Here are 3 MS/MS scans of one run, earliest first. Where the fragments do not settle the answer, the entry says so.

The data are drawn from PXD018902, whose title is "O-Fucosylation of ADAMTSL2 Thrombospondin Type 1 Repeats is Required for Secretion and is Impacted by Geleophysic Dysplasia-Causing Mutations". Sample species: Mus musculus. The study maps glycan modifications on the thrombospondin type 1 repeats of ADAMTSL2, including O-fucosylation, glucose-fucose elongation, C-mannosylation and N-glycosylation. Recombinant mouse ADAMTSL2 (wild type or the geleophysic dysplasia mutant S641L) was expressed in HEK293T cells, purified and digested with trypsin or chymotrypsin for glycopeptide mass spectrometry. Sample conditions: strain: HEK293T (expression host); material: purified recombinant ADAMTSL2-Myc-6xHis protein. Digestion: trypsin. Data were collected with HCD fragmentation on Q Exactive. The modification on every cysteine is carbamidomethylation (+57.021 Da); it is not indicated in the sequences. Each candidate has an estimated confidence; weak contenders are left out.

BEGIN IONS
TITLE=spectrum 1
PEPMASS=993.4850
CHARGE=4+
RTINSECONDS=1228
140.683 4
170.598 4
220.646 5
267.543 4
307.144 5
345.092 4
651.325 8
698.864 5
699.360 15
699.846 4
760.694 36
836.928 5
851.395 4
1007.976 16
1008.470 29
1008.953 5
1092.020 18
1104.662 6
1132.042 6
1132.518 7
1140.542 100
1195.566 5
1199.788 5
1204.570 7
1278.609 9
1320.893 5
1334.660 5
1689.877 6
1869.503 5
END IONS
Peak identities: 307.14 y2+, 651.33 b12++, 698.86 b13-H2O++, 699.36 b13-NH3++, 760.69 y21+++, 836.93 b15-NH3++, 1007.98 y18++, 1008.47 y18++ M+1, 1092.02 y20++, 1132.04 y21-NH3++, 1140.54 y21++, 1195.57 y22-H2O++, 1204.57 y22++, 1334.66 y24++, 1689.88 b15+
Assignment: QTSSERLGLNSQLFQPPAPEVELGPSRGQESNEVCK selected as M+2 [55%]

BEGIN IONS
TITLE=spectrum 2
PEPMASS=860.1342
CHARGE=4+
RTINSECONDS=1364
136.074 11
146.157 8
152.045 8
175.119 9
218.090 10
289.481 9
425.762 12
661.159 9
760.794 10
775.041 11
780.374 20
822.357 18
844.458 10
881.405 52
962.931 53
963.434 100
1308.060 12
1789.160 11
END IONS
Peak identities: 136.07 immonium Y, 175.12 y1+, 780.37 y13++, 822.36 b6+, 881.41 y15++, 962.93 y16++, 963.43 y16++ M+1
Assignment: CWKM[+15.9949]LSPGFDSSVYSDLCEATEAVRPEER selected as M+2 [60%]

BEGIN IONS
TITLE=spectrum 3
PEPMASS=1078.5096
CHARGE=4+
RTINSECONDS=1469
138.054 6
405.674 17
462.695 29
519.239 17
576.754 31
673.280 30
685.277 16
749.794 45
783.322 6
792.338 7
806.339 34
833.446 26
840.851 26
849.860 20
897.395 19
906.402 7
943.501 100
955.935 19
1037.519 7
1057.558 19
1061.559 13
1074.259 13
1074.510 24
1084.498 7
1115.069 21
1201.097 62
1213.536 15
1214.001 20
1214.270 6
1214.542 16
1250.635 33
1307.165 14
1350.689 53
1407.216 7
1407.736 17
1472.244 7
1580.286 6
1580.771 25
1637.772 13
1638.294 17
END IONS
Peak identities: 405.67 b7++, 462.70 b8++, 519.24 b9++, 576.75 b10++, 673.28 b6+, 685.28 b12++, 749.79 b13++, 792.34 b7-H2O+, 806.34 b14++, 833.45 y7+, 840.85 b15-H2O++, 849.86 b15++, 897.40 b16-H2O++, 906.40 b16++, 943.50 y16++, 955.94 b17++, 1057.56 y18++, 1061.56 y9+, 1074.26 precursor-NH3++++, 1074.51 precursor-NH3++++ M+1, 1115.07 y19++, 1201.10 y21++, 1213.54 b22++, 1250.64 y22++, 1307.17 y23++, 1350.69 y24++, 1407.22 y25++, 1580.29 y28++, 1637.77 y29++
Assignment: M[+15.9949]S[-18.0106]DEIVHNLDGCEISLVGDDLDPERESLLLDMASLQQR [30%]